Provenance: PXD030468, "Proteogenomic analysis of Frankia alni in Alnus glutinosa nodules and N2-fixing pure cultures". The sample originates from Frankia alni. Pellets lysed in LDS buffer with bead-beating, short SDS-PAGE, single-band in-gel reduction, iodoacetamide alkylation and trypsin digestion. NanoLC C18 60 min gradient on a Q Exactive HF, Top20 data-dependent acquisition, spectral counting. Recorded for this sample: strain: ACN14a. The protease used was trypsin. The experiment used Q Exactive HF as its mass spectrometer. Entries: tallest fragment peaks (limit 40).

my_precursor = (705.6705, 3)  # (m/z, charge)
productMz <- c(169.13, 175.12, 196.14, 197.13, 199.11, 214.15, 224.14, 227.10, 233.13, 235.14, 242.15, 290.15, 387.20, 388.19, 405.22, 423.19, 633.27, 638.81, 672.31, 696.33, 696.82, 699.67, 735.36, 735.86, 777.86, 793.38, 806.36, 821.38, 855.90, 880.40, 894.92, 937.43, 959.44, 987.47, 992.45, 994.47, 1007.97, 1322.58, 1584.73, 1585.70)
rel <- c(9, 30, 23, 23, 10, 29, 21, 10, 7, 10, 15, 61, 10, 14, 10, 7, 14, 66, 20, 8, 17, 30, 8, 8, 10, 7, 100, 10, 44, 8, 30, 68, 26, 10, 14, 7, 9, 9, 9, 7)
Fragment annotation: y1 175.12, y2 290.15, y5 633.27, y8 992.45, y10++ 638.81, y11++ 696.33, y12++ 777.86, y13++ 806.36, y14++ 855.90, y15++ 937.43, b2 242.15, b2-H2O 224.14, b3-H2O 387.20, b3-NH3 388.19, b7-H2O 821.38, a2 214.15, precursor-H2O+++ 699.67, internal-VP-CO 169.13, internal-VP 197.13
Candidate: QLYVGYDQRPYVPMDDR, probability 99%
Modifications: none
Molecular formula: C94H139N25O29S
Calculated mass: 2113.9891 Da
Explained intensity: 70%
Bond coverage: 10 of 16
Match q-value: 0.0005
From protein: Citrate synthase (gltA, Q0RUE9)
Taxon: Frankia alni
Precursor neutral mass: 2113.990 Da